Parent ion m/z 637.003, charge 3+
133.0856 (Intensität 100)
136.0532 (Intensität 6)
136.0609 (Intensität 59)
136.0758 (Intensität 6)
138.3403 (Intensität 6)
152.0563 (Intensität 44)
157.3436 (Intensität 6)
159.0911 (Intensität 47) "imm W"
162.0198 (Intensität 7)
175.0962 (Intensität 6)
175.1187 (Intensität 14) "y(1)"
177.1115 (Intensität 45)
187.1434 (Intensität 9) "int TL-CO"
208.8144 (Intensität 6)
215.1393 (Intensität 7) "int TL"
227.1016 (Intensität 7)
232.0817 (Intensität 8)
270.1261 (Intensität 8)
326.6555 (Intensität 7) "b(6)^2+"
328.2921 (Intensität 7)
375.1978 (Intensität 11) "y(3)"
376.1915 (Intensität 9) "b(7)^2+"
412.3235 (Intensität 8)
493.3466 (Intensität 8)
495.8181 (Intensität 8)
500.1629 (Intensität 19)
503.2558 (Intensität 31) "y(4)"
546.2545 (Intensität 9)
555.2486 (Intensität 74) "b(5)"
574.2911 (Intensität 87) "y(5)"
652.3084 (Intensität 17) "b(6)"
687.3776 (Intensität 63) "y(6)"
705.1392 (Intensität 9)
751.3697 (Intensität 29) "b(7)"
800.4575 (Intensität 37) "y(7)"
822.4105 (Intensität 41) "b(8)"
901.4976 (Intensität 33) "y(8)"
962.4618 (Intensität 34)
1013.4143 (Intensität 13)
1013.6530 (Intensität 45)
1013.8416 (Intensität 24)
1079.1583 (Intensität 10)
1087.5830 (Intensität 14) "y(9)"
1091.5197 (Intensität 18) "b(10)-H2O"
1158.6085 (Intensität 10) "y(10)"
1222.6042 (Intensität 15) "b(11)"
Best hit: [Formyl]-RGPTDPVAWTLLAQAER
Confidence: likely, 70%
Runners-up: none in contention
Measured neutral mass: 1907.987 Da

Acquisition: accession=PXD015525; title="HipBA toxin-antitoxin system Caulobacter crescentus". Organism(s): Caulobacter vibrioides NA1000. Recorded for this sample: strain: NA1000; material: cells; genotype: wild type; time: exponential phase; medium: PYE; extract: SCX fraction, IMAC phosphopeptide enrichment. The digesting enzyme was trypsin. Setup: Q Exactive, HCD.